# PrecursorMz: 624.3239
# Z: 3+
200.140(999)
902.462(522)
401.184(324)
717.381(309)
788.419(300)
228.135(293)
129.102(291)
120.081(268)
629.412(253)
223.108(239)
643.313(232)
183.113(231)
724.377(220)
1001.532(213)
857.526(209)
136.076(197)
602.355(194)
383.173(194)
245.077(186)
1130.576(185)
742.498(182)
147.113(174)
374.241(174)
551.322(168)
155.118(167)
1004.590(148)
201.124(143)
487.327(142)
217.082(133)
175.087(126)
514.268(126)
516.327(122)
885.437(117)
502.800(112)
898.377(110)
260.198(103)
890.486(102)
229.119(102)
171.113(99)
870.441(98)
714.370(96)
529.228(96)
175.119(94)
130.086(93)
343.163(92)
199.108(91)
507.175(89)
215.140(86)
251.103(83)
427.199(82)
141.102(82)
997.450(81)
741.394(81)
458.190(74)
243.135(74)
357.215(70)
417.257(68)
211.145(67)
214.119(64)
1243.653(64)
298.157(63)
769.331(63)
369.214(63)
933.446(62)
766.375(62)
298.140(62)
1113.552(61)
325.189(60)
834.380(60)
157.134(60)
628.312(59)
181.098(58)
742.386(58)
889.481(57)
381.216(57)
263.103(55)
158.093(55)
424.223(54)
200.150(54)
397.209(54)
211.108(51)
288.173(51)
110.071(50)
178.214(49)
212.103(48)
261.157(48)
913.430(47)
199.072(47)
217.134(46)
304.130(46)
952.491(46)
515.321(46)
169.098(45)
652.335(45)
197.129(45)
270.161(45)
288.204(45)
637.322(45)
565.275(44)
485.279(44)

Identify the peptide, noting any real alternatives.
NLPTW[Oxidation]IEVNADDLNIK 0.99

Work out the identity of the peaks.
129.10 y1-H2O, 130.09 y1-NH3, 147.11 y1, 200.14 a2, 211.11 b2-NH3, 228.14 b2, 260.20 y2, 325.19 b3, 343.16 EVN internal, 357.22 y3-NH3, 374.24 y3, 383.17 PTW[Oxidation]-H2O internal, 401.18 PTW[Oxidation] internal, 458.19 DDLN internal, 487.33 y4, 514.27 LPTW[Oxidation] internal, 602.36 y5, 628.31 b5, 643.31 PTW[Oxidation]IE internal, 714.37 y12-H2O++, 717.38 y6, 724.38 b6-NH3, 741.39 b6, 742.39 PTW[Oxidation]IEV internal, 788.42 y7, 870.44 b7, 885.44 y8-NH3, 902.46 y8, 1001.53 y9, 1113.55 y10-NH3, 1130.58 y10, 1243.65 y11

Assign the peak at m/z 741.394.
Ion: b6. m/z: 741.394. Corresponds to the first 6 residues (NLPTWI), charge 1+.

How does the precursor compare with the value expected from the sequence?
The calculated m/z equals 624.3230; accordingly, the error equals +1.4 ppm.

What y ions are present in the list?
y1, y2, y3, y4, y5, y6, y7, y8, y9, y10 and y11.